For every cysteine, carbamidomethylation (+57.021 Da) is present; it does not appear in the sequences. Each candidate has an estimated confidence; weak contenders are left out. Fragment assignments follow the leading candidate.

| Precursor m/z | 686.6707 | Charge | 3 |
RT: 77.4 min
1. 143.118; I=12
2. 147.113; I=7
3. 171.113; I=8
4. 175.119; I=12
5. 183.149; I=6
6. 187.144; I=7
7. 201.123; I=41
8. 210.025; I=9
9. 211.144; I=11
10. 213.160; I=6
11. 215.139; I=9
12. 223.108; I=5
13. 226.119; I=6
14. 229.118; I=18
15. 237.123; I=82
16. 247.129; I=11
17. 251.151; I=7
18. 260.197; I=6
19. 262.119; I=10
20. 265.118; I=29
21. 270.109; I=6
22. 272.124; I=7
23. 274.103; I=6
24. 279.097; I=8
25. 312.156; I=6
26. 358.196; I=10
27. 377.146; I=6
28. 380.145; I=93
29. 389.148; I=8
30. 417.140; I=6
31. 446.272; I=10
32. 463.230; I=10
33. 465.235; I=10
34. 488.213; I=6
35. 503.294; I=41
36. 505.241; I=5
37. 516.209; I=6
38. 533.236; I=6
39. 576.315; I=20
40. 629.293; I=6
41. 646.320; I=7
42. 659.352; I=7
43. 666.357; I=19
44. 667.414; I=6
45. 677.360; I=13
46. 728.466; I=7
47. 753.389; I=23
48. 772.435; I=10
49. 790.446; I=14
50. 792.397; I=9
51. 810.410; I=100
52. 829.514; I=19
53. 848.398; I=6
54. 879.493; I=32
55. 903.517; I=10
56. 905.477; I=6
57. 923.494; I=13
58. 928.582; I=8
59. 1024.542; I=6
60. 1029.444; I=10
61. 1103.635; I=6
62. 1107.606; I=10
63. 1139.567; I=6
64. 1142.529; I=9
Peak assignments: 175.12 y1 +R, 446.27 y4 +SLA, 503.29 y5 +G, 666.36 y6 +Y, 753.39 y7 +S, 810.41 y8 +G, 923.49 y9 +L, 1024.54 y10 +T, 1139.57 y11 +D, 262.12 b2 +FN, 377.15 b3 +D, 533.24 b5 +GV, 646.32 b6 +I, 848.40 b8 +MA, 792.40 y8-H2O, 905.48 y9-H2O, 417.14 b4-NH3, 516.21 b5-NH3, 629.29 b6-NH3, 505.24 a5, 272.12 int. DGV, 389.15 int. MAAD
Assignment: FNDGVIMAADTLGSYGSLAR [firm]
PTMs: none
Calculated mass: 2056.9888 Da
Share of listed intensity explained: 34%
Backbone bonds with an ion: 14 of 19
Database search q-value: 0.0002
Organism: Porites lobata
Precursor neutral mass: 2056.990 Da
Order not fixed by the main ion series: F1-N2, G4-V5, M7-A8, S17-A19

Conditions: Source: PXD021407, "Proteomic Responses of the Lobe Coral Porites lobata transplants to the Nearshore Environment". The sample is from Porites lobata. Recorded for this sample: material: coral fragment; extract: host S9 post-mitochondrial protein fraction, tryptic digest. Protein digestion was performed with trypsin. These are HCD spectra acquired on Q Exactive.